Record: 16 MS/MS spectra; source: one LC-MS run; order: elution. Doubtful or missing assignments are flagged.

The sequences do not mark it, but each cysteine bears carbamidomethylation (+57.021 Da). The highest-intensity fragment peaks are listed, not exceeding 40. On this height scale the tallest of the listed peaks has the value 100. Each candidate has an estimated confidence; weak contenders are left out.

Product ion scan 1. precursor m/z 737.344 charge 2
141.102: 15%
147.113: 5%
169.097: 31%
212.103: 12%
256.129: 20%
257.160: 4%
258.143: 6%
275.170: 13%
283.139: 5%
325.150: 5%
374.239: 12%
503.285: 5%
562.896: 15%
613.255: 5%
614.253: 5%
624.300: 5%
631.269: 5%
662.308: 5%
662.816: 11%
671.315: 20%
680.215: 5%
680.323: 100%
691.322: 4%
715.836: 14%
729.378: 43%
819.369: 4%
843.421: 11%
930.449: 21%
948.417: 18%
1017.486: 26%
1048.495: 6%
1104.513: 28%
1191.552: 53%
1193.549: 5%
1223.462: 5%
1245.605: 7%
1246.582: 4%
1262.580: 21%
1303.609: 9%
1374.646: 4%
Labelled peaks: 147.11: y1; 275.17: y2; 374.24: y3; 503.29: y4; 729.38: y6; 843.42: y7; 930.45: y8; 1017.49: y9; 1104.51: y10; 1191.55: y11; 1262.58: y12; 680.32: y13++; 212.10: b2; 283.14: b3; 631.27: b7; 257.16: y2-H2O; 258.14: y2-NH3; 671.32: y13-H2O++; 613.26: b7-H2O; 141.10: int. PA-CO; 169.10: int. PA; 256.13: int. PAS
Ranking:
* [Carbamyl]-APASSSSNPEEVQK - near certain
Modifications: carbamylation on the N-terminus
Explained intensity: 78%
Taxon: Homo sapiens
Stretches of unproven order: P9-E10

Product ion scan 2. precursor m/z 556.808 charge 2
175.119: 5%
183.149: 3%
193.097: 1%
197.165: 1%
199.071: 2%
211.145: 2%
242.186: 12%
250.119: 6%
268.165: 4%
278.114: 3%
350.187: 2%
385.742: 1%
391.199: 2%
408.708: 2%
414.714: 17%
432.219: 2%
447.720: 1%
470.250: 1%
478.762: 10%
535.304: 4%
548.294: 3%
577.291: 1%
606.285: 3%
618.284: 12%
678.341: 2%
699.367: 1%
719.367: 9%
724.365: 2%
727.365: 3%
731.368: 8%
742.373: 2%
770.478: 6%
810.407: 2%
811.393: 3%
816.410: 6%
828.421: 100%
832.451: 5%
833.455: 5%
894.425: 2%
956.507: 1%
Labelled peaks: 175.12: y1; 432.22: y3; 618.28: y5; 731.37: y6; 828.42: y7; 414.71: y7++; 956.51: y8; 478.76: y8++; 810.41: y7-H2O; 811.39: y7-NH3; 470.25: y8-NH3++; 268.17: b2-NH3; 548.29: prec-NH3++; 183.15: int. PL-CO; 211.15: int. PL
Ranking:
* [Carbamyl]-LKPLGEQER - near certain
Modifications: carbamylation on the N-terminus
Explained intensity: 67%
Taxon: Homo sapiens
Stretches of unproven order: G5-E6, Q7-E8

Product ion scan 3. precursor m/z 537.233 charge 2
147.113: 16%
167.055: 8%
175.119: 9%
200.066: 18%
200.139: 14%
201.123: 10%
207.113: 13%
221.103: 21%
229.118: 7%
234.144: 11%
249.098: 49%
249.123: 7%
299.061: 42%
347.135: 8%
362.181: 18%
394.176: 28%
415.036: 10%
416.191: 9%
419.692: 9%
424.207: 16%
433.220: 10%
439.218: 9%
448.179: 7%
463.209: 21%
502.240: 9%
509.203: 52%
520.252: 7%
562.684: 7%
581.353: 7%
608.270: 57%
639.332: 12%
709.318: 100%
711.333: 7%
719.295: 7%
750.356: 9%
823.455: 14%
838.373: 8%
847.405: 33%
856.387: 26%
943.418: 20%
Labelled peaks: 147.11: y1; 234.14: y2; 394.18: y3; 509.20: y4; 608.27: y5; 709.32: y6; 856.39: y7; 943.42: y8; 838.37: y7-H2O; 419.69: y7-H2O++; 463.21: y8-H2O++; 200.07: b2-H2O; 347.14: b3-H2O; 448.18: b4-H2O; 201.12: int. TV; 249.12: int. FT
Ranking:
* [Carbamyl]-SSFTVDCSK - near certain
Modifications: carbamylation on the N-terminus
Explained intensity: 54%
Taxon: Homo sapiens
Stretches of unproven order: none

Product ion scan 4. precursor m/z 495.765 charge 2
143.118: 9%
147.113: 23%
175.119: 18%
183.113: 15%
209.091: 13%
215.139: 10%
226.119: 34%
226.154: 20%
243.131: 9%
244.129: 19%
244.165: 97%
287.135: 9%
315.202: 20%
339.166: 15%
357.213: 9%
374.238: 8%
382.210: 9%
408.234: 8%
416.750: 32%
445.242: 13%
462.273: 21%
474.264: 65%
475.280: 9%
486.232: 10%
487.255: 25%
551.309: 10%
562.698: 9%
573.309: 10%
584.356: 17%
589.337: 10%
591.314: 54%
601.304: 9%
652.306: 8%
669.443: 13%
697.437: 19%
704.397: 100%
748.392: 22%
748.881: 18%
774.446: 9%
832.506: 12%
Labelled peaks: 147.11: y1; 244.17: y2; 315.20: y3; 462.27: y4; 591.31: y5; 704.40: y6; 416.75: y7++; 287.14: b2; 226.15: y2-H2O; 445.24: y4-NH3; 573.31: y5-H2O; 408.23: y7-NH3++; 382.21: b3-H2O; 487.26: prec-NH3++
Ranking:
* [Carbamyl]-DKLEFAPK - near certain
Modifications: carbamylation on the N-terminus
Explained intensity: 53%
Taxon: Homo sapiens
Stretches of unproven order: none

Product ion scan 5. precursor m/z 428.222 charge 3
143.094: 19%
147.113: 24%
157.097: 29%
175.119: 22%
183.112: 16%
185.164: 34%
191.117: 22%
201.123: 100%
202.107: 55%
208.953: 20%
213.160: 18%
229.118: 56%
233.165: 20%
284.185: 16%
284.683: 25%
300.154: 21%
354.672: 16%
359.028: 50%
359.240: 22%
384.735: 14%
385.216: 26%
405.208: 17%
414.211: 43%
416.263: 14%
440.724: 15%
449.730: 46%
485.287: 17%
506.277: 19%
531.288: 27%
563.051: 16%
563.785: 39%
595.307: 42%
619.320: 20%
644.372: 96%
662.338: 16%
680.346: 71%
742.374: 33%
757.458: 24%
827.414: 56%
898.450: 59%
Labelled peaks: 147.11: y1; 385.22: y3; 680.35: y6; 827.41: y7; 414.21: y7++; 300.15: y8+++; 506.28: y9++; 563.79: y10++; 157.10: b1; 662.34: y6-H2O; 405.21: y7-H2O++
Ranking:
* [Carbamyl]-LDIAFGTHHTK - near certain
Modifications: carbamylation on the N-terminus
Explained intensity: 28%
Taxon: Homo sapiens
Stretches of unproven order: G6-H8, H9-T10

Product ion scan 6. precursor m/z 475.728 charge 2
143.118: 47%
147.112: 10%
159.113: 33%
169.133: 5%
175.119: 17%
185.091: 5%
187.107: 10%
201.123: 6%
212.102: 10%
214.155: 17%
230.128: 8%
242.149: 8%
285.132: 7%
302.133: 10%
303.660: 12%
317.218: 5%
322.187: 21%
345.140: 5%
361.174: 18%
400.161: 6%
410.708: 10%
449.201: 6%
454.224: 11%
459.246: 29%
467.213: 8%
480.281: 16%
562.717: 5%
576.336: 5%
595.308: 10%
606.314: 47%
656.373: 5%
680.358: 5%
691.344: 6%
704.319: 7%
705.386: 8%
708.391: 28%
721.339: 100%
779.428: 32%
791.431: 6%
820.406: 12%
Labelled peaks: 175.12: y1; 322.19: y2; 459.25: y3; 606.31: y4; 303.66: y4++; 721.34: y5; 361.17: y5++; 820.41: y6; 410.71: y6++; 345.14: b3; 704.32: y5-NH3; 212.10: b2-H2O; 467.21: prec-NH3++; 285.13: int. FH; 400.16: int. DFH
Ranking:
* [Carbamyl]-SVDFHFR - near certain
Modifications: carbamylation on the N-terminus
Explained intensity: 50%
Taxon: Homo sapiens
Stretches of unproven order: none

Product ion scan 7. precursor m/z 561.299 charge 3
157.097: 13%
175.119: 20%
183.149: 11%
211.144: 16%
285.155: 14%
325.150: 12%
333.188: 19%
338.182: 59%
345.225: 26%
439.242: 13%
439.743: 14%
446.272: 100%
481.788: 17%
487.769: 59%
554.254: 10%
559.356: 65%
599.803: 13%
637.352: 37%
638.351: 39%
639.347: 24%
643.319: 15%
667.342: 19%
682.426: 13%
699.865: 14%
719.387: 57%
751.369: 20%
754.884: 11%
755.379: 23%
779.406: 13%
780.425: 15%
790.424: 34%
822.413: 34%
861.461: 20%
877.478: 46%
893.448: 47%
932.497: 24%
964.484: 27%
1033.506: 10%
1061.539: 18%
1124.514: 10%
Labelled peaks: 175.12: y1; 345.23: y3; 446.27: y4; 559.36: y5; 719.39: y6; 790.42: y7; 861.46: y8; 932.50: y9; 1061.54: y10; 599.80: y11++; 643.32: y12++; 699.87: y13++; 754.88: y14-H2O++; 755.38: y14-NH3++; 338.18: int. ISH
Ranking:
* [Acetyl]-LQISHEAAACITGLR - very likely
Modifications: acetylation on the N-terminus
Explained intensity: 48%
Taxon: Homo sapiens
Stretches of unproven order: L1-Q2, G13-L14

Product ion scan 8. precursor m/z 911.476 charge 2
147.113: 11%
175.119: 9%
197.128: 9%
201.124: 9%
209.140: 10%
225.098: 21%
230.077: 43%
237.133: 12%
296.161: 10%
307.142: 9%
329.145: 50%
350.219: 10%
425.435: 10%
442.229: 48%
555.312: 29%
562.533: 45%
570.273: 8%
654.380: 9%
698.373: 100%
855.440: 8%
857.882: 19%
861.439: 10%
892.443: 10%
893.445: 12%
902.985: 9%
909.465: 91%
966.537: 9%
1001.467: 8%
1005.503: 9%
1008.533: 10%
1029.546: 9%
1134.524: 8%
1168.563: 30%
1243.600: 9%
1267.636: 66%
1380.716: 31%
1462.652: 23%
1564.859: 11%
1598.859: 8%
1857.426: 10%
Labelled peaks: 147.11: y1; 698.37: y6; 909.47: y8; 1008.53: y9; 1168.56: y10; 1267.64: y11; 1380.72: y12; 230.08: b2; 329.15: b3; 442.23: b4; 555.31: b5; 654.38: b6; 892.44: y8-NH3; 197.13: int. VP
Ranking:
* N[Deamidated]NVLIVCVPNPPIDEK - likely
* NN[Deamidated]VLIVCVPNPPIDEK - long shot
The peaks do not settle the modification site.
Taxon: Homo sapiens

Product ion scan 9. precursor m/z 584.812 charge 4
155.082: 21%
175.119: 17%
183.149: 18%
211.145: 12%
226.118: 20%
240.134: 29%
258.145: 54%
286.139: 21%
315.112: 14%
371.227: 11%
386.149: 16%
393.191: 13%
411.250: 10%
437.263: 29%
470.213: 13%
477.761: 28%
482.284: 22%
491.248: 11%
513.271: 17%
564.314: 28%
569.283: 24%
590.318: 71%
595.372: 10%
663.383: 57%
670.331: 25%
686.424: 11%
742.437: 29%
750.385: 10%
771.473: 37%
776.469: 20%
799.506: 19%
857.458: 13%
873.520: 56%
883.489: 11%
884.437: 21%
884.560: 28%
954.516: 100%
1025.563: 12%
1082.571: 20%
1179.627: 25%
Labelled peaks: 175.12: y1; 411.25: y3; 482.28: y4; 595.37: y5; 742.44: y6; 857.46: y7; 954.52: y8; 477.76: y8++; 1025.56: y9; 1082.57: y10; 1179.63: y11; 590.32: y11++; 670.33: y12++; 258.15: b3; 371.23: b4; 883.49: b9; 240.13: b3-H2O; 155.08: int. PG; 226.12: int. PGA; 315.11: int. CPG; 386.15: int. CPGA
Ranking:
* GTVLLADNVICPGAPDFLAHVR at M+1 - very likely
Modifications: only the fixed ones
Explained intensity: 56%
Taxon: Homo sapiens
Stretches of unproven order: G1-V3, L5-V9, H20-V21

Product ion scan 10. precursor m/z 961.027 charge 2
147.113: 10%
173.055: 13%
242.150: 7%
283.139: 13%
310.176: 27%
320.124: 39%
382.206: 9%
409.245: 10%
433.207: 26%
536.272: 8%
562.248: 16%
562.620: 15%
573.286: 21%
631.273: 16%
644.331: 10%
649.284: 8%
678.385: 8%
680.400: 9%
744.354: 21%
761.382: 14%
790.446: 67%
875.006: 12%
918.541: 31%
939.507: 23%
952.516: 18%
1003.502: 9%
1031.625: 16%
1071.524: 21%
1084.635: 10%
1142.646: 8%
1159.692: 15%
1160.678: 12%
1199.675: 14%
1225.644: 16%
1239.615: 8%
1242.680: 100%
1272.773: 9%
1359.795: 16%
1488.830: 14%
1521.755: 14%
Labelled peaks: 147.11: y1; 310.18: y2; 409.25: y3; 790.45: y7; 918.54: y8; 1031.63: y9; 1159.69: y10; 1272.77: y11; 1359.80: y12; 680.40: y12++; 1488.83: y13; 875.01: y15++; 173.06: b1; 320.12: b2; 433.21: b3; 562.25: b4; 649.28: b5; 1003.50: b8; 1142.65: y10-NH3; 631.27: b5-H2O; 744.35: b6-H2O; 952.52: prec-NH3++; 242.15: int. LQ; 283.14: int. PGQ; 382.21: int. PGQV
Ranking:
* [Carbamyl]-EFIESLQLKPGQVVYK - near certain
Modifications: carbamylation on the N-terminus
Explained intensity: 60%
Taxon: Homo sapiens
Stretches of unproven order: P10-V13

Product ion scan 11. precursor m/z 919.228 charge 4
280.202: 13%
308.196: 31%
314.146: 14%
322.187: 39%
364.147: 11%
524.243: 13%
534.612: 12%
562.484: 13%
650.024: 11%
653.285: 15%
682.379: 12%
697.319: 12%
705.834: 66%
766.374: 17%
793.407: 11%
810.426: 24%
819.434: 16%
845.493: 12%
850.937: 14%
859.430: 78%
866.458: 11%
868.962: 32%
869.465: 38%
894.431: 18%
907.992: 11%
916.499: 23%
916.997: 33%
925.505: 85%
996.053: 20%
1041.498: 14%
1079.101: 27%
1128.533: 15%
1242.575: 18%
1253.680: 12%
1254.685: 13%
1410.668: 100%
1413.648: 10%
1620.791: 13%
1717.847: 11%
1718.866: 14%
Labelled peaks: 322.19: y2; 524.24: y4; 653.29: y5; 766.37: y6; 894.43: y7; 1041.50: y8; 1128.53: y9; 1242.58: y10; 1410.67: y12; 705.83: y12++; 1620.79: y14; 1717.85: y15; 859.43: y15++; 697.32: y12-NH3++; 308.20: int. LPP
Ranking:
* [Carbamyl]-M[Oxidation]PIEIEQKPAQFATTVLPPIPANSFQLESDFR - very likely
Modifications: carbamylation on the N-terminus and oxidation on M1
Explained intensity: 48%
Taxon: Homo sapiens
Stretches of unproven order: M1-L17, P19-I20, P21-A22, S29-D30, F31-R32

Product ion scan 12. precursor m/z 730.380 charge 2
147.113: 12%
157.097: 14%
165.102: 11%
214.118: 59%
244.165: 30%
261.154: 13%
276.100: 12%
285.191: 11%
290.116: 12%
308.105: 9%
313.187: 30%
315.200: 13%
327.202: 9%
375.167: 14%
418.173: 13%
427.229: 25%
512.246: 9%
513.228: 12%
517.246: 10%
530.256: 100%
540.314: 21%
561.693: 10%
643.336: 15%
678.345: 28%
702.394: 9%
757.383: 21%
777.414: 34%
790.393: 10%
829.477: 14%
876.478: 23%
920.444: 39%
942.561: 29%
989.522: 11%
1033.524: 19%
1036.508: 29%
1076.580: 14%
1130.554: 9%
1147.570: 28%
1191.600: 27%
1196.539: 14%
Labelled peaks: 147.11: y1; 261.15: y2; 530.26: y5; 643.34: y6; 757.38: y7; 920.44: y8; 1033.52: y9; 1147.57: y10; 214.12: b2; 313.19: b3; 427.23: b4; 540.31: b5; 512.25: y5-H2O; 513.23: y5-NH3; 1130.55: y10-NH3; 285.19: a3; 327.20: int. LVN
Ranking:
* [Carbamyl]-GLVNLYNLPGDNK - near certain
Modifications: carbamylation on the N-terminus
Explained intensity: 53%
Taxon: Homo sapiens
Stretches of unproven order: G1-L2, P9-D11

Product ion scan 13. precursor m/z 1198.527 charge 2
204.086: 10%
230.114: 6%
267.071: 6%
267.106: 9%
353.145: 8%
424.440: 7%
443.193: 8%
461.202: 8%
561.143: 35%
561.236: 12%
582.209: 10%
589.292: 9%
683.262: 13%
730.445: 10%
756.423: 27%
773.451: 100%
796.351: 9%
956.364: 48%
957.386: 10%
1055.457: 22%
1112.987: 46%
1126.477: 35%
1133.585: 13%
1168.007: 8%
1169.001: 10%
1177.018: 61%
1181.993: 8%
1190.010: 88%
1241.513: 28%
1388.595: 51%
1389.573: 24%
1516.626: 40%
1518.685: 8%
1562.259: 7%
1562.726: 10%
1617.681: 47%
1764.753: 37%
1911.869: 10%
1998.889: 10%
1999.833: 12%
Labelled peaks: 582.21: y4; 683.26: y5; 796.35: y6; 956.36: y7; 1055.46: y8; 1126.48: y9; 1241.51: y10; 1388.60: y11; 1516.63: y12; 1617.68: y13; 1764.75: y14; 1998.89: y16; 1112.99: y18++; 1190.01: prec-NH3++; 230.11: int. TQ; 461.20: int. PESF
Ranking:
* [Carbamyl]-KPESFFTQFDAVCLTCCSR - near certain
Modifications: carbamylation on the N-terminus
Explained intensity: 54%
Taxon: Homo sapiens
Stretches of unproven order: P2-E3, S4-F5, C16-R19

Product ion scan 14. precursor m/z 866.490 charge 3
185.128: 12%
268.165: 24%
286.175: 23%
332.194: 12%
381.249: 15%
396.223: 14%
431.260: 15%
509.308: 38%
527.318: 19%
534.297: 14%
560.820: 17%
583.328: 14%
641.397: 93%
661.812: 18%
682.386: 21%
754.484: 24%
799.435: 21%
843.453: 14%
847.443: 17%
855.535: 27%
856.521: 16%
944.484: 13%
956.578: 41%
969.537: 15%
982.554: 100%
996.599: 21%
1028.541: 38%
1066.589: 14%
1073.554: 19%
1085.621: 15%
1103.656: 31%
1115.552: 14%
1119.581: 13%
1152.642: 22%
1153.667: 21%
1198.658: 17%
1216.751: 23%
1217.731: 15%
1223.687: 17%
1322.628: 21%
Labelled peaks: 332.19: y3; 431.26: y4; 641.40: y6; 754.48: y7; 855.54: y8; 956.58: y9; 1103.66: y10; 1216.75: y11; 799.44: b6; 1066.59: b9; 583.33: b10++; 527.32: y5-NH3; 1085.62: y10-H2O; 268.17: int. PVA
Ranking:
* [Carbamyl]-KQEIEKPVAVSELFTTLPIVQGK - near certain
Modifications: carbamylation on the N-terminus
Explained intensity: 40%
Taxon: Homo sapiens
Stretches of unproven order: K1-K6, P7-A9, S11-E12, P18-I19, Q21-K23

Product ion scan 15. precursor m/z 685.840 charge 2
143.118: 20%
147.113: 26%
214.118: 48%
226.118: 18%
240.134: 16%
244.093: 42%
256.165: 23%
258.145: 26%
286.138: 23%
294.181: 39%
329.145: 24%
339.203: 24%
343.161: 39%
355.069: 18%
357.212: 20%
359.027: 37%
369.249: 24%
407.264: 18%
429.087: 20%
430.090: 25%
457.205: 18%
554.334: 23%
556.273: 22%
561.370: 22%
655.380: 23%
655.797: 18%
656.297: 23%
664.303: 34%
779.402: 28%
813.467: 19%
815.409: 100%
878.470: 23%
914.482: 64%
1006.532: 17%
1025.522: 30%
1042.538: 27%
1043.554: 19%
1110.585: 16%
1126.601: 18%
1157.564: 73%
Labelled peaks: 147.11: y1; 294.18: y2; 407.26: y3; 554.33: y4; 655.38: y5; 815.41: y6; 914.48: y7; 1042.54: y8; 1157.56: y9; 214.12: b2; 329.15: b3; 457.21: b4; 556.27: b5; 244.09: int. DQ; 343.16: int. VDQ
Ranking:
* [Carbamyl]-AVDQVCTFLFK - near certain
Modifications: carbamylation on the N-terminus
Explained intensity: 51%
Taxon: Homo sapiens
Stretches of unproven order: A1-V2

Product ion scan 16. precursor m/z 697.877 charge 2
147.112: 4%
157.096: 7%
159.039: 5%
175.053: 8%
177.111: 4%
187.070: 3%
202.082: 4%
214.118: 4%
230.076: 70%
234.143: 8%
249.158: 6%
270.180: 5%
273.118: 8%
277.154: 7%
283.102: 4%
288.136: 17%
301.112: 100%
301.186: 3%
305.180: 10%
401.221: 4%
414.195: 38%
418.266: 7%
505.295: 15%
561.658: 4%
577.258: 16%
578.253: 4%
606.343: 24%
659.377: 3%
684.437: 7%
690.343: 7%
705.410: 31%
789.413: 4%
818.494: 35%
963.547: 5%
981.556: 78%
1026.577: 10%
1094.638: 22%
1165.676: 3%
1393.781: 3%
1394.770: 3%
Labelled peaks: 147.11: y1; 234.14: y2; 305.18: y3; 418.27: y4; 505.30: y5; 606.34: y6; 705.41: y7; 818.49: y8; 981.56: y9; 1094.64: y10; 1165.68: y11; 159.04: b1; 230.08: b2; 301.11: b3; 414.20: b4; 577.26: b5; 690.34: b6; 789.41: b7; 963.55: y9-H2O; 283.10: b3-H2O; 202.08: a2; 273.12: a3; 249.16: int. IY-CO; 277.15: int. IY
Ranking:
* [Carbamyl]-DAAIYLVTSLASK - near certain
Modifications: carbamylation on the N-terminus
Explained intensity: 85%
Taxon: Homo sapiens
Stretches of unproven order: none

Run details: Sample species: Homo sapiens. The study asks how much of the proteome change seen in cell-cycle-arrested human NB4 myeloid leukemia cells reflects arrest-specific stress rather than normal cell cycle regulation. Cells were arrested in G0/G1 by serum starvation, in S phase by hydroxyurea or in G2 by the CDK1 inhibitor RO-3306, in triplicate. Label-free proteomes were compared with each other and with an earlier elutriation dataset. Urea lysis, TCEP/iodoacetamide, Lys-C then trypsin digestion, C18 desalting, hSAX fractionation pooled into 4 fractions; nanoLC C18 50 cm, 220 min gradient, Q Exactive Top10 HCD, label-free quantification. Sample conditions: strain: NB4; material: cells; medium: RPMI-1640; method: label-free nanoLC-MS/MS, Q Exactive, Top10 HCD. The proteins were cleaved with trypsin. The experiment used HCD for fragmentation.